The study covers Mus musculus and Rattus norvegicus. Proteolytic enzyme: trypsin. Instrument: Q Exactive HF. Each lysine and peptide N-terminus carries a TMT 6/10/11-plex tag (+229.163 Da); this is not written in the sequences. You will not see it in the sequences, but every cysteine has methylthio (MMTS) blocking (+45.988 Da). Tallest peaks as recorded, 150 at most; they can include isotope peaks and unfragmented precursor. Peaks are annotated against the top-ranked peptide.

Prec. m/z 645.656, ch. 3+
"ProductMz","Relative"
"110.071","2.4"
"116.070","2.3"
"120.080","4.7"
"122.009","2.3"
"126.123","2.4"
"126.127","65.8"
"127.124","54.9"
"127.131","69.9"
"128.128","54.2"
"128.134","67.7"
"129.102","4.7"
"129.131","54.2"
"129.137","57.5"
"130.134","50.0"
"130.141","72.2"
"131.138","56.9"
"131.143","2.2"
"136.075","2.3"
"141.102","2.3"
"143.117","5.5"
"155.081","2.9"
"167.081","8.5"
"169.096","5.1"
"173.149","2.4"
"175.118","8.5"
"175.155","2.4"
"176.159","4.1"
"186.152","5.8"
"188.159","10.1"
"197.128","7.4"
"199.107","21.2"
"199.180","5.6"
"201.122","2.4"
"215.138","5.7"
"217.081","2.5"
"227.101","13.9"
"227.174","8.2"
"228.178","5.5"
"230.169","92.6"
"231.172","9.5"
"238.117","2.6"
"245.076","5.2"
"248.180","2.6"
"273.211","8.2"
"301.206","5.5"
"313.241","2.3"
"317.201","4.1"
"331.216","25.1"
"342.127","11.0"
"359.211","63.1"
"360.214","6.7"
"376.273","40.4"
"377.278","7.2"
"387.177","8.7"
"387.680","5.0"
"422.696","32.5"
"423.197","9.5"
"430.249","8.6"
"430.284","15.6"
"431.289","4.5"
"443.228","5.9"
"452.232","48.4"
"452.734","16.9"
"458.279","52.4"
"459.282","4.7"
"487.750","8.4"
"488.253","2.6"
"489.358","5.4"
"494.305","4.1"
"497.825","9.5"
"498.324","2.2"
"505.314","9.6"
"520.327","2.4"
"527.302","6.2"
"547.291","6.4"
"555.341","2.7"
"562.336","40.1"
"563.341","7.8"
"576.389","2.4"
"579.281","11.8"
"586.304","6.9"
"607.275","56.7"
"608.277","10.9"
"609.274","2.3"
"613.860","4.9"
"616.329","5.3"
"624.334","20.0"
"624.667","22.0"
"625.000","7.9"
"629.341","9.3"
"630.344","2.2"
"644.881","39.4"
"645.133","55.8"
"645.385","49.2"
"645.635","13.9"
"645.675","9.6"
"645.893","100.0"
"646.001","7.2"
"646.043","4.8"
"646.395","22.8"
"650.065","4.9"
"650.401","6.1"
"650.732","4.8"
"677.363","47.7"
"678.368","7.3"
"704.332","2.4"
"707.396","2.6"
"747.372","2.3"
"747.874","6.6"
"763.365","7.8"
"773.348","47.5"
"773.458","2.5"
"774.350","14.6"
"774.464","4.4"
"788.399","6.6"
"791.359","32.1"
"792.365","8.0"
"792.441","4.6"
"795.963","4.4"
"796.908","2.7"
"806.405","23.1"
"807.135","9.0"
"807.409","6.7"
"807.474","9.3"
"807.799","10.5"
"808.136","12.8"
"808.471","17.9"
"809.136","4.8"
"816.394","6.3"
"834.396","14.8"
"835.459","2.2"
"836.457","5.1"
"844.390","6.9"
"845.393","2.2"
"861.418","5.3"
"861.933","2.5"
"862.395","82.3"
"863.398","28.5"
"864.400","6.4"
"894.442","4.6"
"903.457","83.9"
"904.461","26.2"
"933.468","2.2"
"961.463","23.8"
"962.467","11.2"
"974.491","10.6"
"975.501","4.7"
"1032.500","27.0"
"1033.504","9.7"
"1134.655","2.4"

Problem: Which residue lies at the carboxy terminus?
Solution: Lysine, K.

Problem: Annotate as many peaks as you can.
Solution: 376.273 (y1), 505.314 (y2), 562.336 (y3), 677.363 (y4), 806.405 (y5), 903.457 (y6), 452.232 (y6++), 974.491 (y7), 487.750 (y7++), 359.211 (b1), 458.279 (b2), 607.275 (b3), 704.332 (b4), 791.359 (b5), 862.395 (b6), 961.463 (b7), 1032.500 (b8), 788.399 (y5-H2O), 443.228 (y6-H2O++), 773.348 (b5-H2O), 844.390 (b6-H2O), 331.216 (a1), 430.284 (a2), 579.281 (a3), 763.365 (a5), 834.396 (a6), 933.468 (a7), 141.102 (AP-CO internal), 169.096 (AP internal), 199.107 (PE-CO internal), 217.081 (ED-CO internal), 227.101 (PE internal), 245.076 (ED internal), 342.127 (PED internal), 230.169 (cleaved tag), 126.123 (tag reporter), 126.127 (tag reporter), 127.124 (tag reporter), 127.131 (tag reporter), 128.128 (tag reporter), 128.134 (tag reporter), 129.131 (tag reporter), 129.137 (tag reporter), 130.134 (tag reporter), 130.141 (tag reporter), 131.138 (tag reporter), 131.143 (tag reporter), 231.172 (cleaved tag 13C), 360.214 (b1 13C), 377.278 (y1 13C), 431.289 (a2 13C), 452.734 (y6++ 13C), 459.282 (b2 13C), 488.253 (y7++ 13C), 563.341 (y3 13C), 608.277 (b3 13C), 609.274 (b3 13C2), 678.368 (y4 13C), 774.350 (b5-H2O 13C), 792.365 (b5 13C), 807.409 (y5 13C), 845.393 (b6-H2O 13C), 863.398 (b6 13C), 864.400 (b6 13C2), 904.461 (y6 13C), 962.467 (b7 13C), 975.501 (y7 13C), 1033.504 (b8 13C)

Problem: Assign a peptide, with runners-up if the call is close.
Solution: EVCPSAVAPEDGEK (99%)

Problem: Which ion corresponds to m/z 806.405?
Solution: That's y5 at m/z 806.405, in other words the last 5 residues (EDGEK), charge 1+.

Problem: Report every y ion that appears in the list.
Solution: y1, y2, y3, y4, y5, y6 and y7.

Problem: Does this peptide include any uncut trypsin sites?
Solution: None present.

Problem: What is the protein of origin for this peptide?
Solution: Autophagy protein 5 (Atg5, Q99J83, Mus musculus), residues 221 to 234; number of other genes with the same peptide: 1.